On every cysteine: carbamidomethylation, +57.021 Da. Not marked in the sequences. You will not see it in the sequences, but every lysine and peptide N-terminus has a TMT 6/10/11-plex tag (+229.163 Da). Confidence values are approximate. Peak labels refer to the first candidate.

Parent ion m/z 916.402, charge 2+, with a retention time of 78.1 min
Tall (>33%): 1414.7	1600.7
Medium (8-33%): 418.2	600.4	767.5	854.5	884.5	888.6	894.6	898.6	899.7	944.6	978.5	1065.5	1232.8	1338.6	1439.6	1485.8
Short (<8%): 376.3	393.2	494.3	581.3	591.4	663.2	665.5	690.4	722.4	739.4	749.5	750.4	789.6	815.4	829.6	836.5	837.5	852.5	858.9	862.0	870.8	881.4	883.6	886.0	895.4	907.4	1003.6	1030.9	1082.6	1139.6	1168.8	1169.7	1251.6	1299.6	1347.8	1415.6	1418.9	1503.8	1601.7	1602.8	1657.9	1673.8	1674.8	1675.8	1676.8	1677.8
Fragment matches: b12 = 1600.7, b10 = 1414.7, b5 = 854.5, y9 = 978.5, y4 = 418.2, b4 = 767.5, y13 = 1439.6, y10 = 1065.5, y12 = 1338.6, b11 = 1485.8, y11 = 1251.6, b3 = 581.3, precursor-H2O 2+ = 907.4, b12 M+1 = 1601.7, b7 = 1082.6, b2 = 494.3, b4-H2O = 749.5, a4 = 739.4, b5-H2O = 836.5, b9 = 1299.6, b1 = 393.2, b8 = 1139.6, b10 M+1 = 1415.6, y8 = 881.4
Ranked matches:
1. YTSWSPMGCDAN[Deamidated]GR 0.98
Modifications: deamidation on N12; Theoretical neutral mass: 1830.7868 Da; Backbone bonds with an ion: 12 of 13; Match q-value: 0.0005; Protein match: General transcription factor 3C polypeptide 4 (GTF3C4, Q9UKN8); Residues: 166-179; Residues the ladder does not order: G13-R14

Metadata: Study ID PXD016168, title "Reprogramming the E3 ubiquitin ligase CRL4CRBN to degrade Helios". Sample organism: Homo sapiens. Recorded for this sample: run type: fraction series; strain: Jurkat; material: cells; health: T-cell acute lymphoblastic leukemia cell line; time: 4 hours; tmt channels: vehicle (DMSO) x3, ALV1 1 µM, ALV2 1 µM; fraction: 15. Digestion was done with trypsin. Spectra were acquired by CID fragmentation; the instrument was Orbitrap Fusion Lumos. Expect fragment mass errors of up to 0.5 m/z.